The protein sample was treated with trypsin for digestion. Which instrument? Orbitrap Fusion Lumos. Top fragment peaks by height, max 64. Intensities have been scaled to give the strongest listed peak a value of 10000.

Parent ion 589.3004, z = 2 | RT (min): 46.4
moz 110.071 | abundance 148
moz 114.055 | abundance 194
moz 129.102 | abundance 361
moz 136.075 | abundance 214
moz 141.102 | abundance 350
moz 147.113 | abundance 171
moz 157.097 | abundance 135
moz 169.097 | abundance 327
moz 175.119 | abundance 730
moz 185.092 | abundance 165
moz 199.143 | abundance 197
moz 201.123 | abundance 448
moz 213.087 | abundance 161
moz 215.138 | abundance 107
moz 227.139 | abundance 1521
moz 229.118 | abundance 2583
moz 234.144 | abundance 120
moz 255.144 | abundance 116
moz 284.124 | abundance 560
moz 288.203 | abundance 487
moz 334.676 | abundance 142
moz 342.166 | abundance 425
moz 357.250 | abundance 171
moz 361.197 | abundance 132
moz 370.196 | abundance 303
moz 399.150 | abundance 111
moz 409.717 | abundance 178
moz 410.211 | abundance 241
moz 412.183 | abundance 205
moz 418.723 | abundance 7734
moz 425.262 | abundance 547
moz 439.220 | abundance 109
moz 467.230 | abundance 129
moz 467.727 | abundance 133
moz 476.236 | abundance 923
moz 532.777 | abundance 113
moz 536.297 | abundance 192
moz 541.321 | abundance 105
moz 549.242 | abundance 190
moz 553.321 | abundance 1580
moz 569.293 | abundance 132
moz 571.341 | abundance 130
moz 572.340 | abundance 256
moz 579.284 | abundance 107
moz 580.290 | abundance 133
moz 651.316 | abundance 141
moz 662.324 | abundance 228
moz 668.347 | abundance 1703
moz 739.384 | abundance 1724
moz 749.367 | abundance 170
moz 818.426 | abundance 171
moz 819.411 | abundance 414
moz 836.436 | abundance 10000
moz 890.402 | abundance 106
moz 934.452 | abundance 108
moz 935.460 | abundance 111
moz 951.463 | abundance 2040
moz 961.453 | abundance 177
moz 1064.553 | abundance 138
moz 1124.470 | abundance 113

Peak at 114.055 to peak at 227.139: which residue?
Peak-to-peak difference 113.084; matches leucine or isoleucine (L/I), residue mass 113.084.

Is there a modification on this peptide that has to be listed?
Yes, the peptide bears acetylation on the N-terminus.

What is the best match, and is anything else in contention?
[+42.0106]-ALDPADQHLR (prob. 99%)

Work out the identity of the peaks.
110.07 immonium H
114.06 b1
141.10 internal PA-CO
169.10 internal PA
175.12 y1
185.09 internal DP-CO
199.14 a2
201.12 internal LD-CO
213.09 internal DP
227.14 b2
229.12 internal LD
284.12 internal DPA
288.20 y2
334.68 y5++
342.17 b3
370.20 y6++
399.15 internal DPAD
409.72 y7-H2O++
410.21 y7-NH3++
412.18 internal PADQ
418.72 y7++
425.26 y3
439.22 b4
467.23 y8-H2O++
467.73 y8-NH3++
476.24 y8++
532.78 y9++
536.30 y4-NH3
549.24 internal PADQH
553.32 y4
580.29 precursor-H2O++
651.32 y5-NH3
662.32 internal PADQHL
668.35 y5
739.38 y6
818.43 y7-H2O
819.41 y7-NH3
836.44 y7
890.40 b8
951.46 y8
1064.55 y9

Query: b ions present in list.
b1, b2, b3, b4 and b8.